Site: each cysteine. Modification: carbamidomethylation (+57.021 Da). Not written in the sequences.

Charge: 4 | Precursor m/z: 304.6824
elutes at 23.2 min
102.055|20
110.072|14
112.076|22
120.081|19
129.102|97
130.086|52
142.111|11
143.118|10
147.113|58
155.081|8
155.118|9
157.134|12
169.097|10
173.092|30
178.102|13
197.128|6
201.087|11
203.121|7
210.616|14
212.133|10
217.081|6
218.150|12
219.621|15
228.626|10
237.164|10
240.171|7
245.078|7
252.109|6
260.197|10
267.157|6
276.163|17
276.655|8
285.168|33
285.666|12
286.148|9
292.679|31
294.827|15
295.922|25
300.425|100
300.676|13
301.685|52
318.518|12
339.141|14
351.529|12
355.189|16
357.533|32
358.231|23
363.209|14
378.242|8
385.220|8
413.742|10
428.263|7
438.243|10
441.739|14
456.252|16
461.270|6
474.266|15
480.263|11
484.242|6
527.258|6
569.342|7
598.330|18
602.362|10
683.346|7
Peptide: KKDELERVAK
Est. probability: 99%
Elemental formula: C52H94N16O17; Monoisotopic mass: 1214.6983 Da; Backbone bonds with an ion: 7 of 9; Source protein: Small ribosomal subunit protein uS7 (RPS5, P46782); Residues whose order the peaks leave open: D3-E4, R7-V8
Marked peaks:
102.055|20 [imm E]
110.072|14 [n/a]
112.076|22 [n/a]
120.081|19 [n/a]
129.102|97 [b2 2+]
130.086|52 [y1-NH3]
142.111|11 [n/a]
143.118|10 [n/a]
147.113|58 [y1]
155.081|8 [n/a]
155.118|9 [n/a]
157.134|12 [n/a]
169.097|10 [n/a]
173.092|30 [n/a]
178.102|13 [b3-NH3 2+]
197.128|6 [n/a]
201.087|11 [n/a]
203.121|7 [n/a]
210.616|14 [n/a]
212.133|10 [n/a]
217.081|6 [int(DE-CO)]
218.150|12 [y2]
219.621|15 [n/a]
228.626|10 [n/a]
237.164|10 [y4 2+]
240.171|7 [b2-NH3]
245.078|7 [int(DE)]
252.109|6 [n/a]
260.197|10 [n/a]
267.157|6 [n/a]
276.163|17 [n/a]
276.655|8 [n/a]
285.168|33 [n/a]
285.666|12 [n/a]
286.148|9 [n/a]
292.679|31 [y5-H2O 2+]
294.827|15 [n/a]
295.922|25 [n/a]
300.425|100 [precursor-NH3 4+]
300.676|13 [precursor-NH3 4+ isotope]
301.685|52 [y5 2+]
318.518|12 [n/a]
339.141|14 [n/a]
351.529|12 [n/a]
355.189|16 [n/a]
357.533|32 [n/a]
358.231|23 [y6 2+]
363.209|14 [y9 3+]
378.242|8 [n/a]
385.220|8 [int(ERV)]
413.742|10 [y7-H2O 2+]
428.263|7 [n/a]
438.243|10 [n/a]
441.739|14 [b7-NH3 2+]
456.252|16 [n/a]
461.270|6 [n/a]
474.266|15 [n/a]
480.263|11 [y8 2+]
484.242|6 [b4-NH3]
527.258|6 [n/a]
569.342|7 [n/a]
598.330|18 [n/a]
602.362|10 [y5]
683.346|7 [n/a]

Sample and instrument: The sample was prepared from Homo sapiens. Conditions of this sample: material: colorectal tissue, microdissected cells (FFPE); clinical group: adenoma. Proteins were subjected to digestion with trypsin. The technique used to fragment the peptides was HCD.